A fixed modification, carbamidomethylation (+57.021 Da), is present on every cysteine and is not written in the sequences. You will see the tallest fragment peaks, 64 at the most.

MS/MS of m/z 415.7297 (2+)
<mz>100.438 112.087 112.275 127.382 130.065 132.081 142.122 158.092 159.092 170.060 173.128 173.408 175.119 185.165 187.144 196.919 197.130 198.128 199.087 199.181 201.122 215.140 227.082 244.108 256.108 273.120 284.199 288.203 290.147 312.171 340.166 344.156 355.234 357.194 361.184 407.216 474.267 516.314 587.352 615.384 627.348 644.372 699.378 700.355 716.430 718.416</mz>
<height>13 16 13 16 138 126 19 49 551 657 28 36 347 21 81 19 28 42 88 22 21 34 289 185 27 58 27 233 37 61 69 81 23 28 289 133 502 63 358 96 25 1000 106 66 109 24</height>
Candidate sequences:
  WGLIADR [99%]
PTMs: none | Share of listed intensity explained: 59% | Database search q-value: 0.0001 | Source protein: AIR carboxylase (FEAC_16430, A0A0D8FUC6) | Measured neutral mass: 829.445 Da | Order not shown by the fragments: none
Ion assignments:
- y(1), 175.119
- y(2), 290.147
- y(3), 361.184
- y(4), 474.267
- y(5), 587.352
- y(6), 644.372
- b(2), 244.108
- b(3), 357.194
- y(1)-NH3, 158.092
- y(2)-NH3, 273.120
- y(3)-NH3, 344.156
- y(6)-NH3, 627.348
- p-NH3++, 407.216
- internal-GLI, 284.199
- internal-GLIA, 355.234
- imm(R-NH3), 112.087
- imm(W), 159.092

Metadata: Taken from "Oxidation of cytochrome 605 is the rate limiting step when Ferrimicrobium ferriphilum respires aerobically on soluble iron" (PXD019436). Sample origin: Ferrimicrobium acidiphilum DSM 19497. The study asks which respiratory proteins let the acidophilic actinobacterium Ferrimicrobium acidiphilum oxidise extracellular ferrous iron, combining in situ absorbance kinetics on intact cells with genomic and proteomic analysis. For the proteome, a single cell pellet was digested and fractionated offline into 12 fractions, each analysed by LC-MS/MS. Recorded for this sample: strain: DSM 19497; material: cells. The peptides result from digestion with trypsin. MS/MS on Orbitrap Fusion, fragmentation by HCD.